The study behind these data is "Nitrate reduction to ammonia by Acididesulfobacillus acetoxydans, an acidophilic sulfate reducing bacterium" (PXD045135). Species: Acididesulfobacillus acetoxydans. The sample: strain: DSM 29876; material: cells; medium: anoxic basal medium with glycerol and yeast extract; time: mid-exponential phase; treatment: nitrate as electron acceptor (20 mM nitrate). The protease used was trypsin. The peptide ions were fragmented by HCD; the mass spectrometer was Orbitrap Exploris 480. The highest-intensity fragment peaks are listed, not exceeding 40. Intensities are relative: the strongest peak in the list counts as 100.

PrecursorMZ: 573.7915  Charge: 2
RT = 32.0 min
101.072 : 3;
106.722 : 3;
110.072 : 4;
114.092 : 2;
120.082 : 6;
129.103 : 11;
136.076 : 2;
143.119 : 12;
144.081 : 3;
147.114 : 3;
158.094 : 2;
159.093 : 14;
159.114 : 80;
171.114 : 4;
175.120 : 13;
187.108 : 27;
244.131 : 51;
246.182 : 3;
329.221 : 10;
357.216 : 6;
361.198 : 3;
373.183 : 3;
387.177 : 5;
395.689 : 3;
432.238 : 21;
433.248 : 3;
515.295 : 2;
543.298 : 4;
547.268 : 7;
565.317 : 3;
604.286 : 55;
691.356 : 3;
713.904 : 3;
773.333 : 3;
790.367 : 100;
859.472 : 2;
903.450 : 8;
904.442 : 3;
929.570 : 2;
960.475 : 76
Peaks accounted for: y1 175.12, y2 361.20, y3 432.24, y4 547.27, y5 604.29, y6 790.37, y6 2+ 395.69, y7 903.45, y8 960.48, b2 187.11, b3 244.13, b4 357.22, b5 543.30, y1-NH3 158.09, y6-NH3 773.33, y6-NH3 2+ 387.18, a2 159.11, a4 329.22, int GL-CO 143.12, int GL 171.11, imm W 159.09
Candidate: SVGLWGDAWR 0.99
Molecular formula: C53H75N15O14; Protein match: Dipeptide transport system permease protein DppC (DEACI_2839, A0A8S0XC83); Residues: 7-16; Taxon: Acididesulfobacillus acetoxydans; Observed mass: 1145.568 Da; Order not shown by the fragments: S1-V2